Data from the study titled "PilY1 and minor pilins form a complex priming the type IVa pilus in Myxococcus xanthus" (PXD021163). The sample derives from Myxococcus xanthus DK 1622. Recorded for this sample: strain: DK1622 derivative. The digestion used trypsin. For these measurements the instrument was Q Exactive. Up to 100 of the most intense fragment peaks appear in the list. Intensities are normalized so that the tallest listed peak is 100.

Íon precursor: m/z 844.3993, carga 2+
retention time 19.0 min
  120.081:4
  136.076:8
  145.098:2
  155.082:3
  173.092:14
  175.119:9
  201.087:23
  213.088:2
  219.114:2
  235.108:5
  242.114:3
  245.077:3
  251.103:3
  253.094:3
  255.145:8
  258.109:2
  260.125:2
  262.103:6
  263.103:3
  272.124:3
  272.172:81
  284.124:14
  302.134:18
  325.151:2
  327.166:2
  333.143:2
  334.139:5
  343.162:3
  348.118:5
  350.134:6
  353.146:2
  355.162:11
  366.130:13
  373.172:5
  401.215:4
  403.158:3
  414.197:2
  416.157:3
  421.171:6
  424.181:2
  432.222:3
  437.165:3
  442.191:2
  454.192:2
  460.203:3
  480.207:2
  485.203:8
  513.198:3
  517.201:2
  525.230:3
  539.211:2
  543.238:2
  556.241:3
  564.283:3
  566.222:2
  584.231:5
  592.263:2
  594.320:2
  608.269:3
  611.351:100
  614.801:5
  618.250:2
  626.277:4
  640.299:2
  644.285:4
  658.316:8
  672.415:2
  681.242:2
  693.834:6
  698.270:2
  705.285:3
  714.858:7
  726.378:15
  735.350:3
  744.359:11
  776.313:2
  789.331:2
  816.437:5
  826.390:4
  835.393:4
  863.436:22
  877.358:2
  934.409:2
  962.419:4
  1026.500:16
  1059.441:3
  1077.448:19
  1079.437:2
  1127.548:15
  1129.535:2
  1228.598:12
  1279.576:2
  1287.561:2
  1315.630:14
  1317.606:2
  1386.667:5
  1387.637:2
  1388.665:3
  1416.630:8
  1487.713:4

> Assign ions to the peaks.
175.119 = y1 +R | 272.172 = y2 +P | 401.215 = y3 +E | 611.351 = y5 +PL | 726.378 = y6 +D | 863.436 = y7 +H | 432.222 = y7++ | 1026.500 = y8 +Y | 1127.548 = y9 +T | 564.283 = y9++ | 1228.598 = y10 +T | 614.801 = y10++ | 1315.630 = y11 +S | 658.316 = y11++ | 1386.667 = y12 +A | 693.834 = y12++ | 1487.713 = y13 +T | 744.359 = y13++ | 201.087 = b2 +AE | 302.134 = b3 +T | 373.172 = b4 +A | 460.203 = b5 +S | 962.419 = b9 | 1077.448 = b10 +D | 1416.630 = b13 +PLE | 255.145 = y2-NH3 | 594.320 = y5-NH3 | 735.350 = y13-H2O++ | 284.124 = b3-H2O | 355.162 = b4-H2O | 442.191 = b5-H2O | 543.238 = b6-H2O | 1059.441 = b10-H2O | 173.092 = a2 | 835.393 = p-H2O++ | 213.088 = DP internal | 242.114 = TAS-H2O internal | 253.094 = HD internal | 260.125 = TAS internal | 416.157 = YHD internal | 517.201 = TYHD internal | 136.076 = imm Y

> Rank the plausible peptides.
AETASTTYHDPLEPR (confidence 99%)

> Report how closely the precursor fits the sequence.
The deviation from the calculated m/z of 844.3997 is -0.5 ppm.

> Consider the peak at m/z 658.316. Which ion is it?
m/z 658.316 is assigned as y11++, that is, the last 11 residues (STTYHDPLEPR), charge 2+.

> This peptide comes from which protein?
Oxidoredutase membrane subunit, NrfD family (MXAN_6080, Q1CZF8), residues 2 to 16.

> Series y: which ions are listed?
y1, y2, y3, y5, y6, y7, y8, y9, y10, y11, y12 and y13.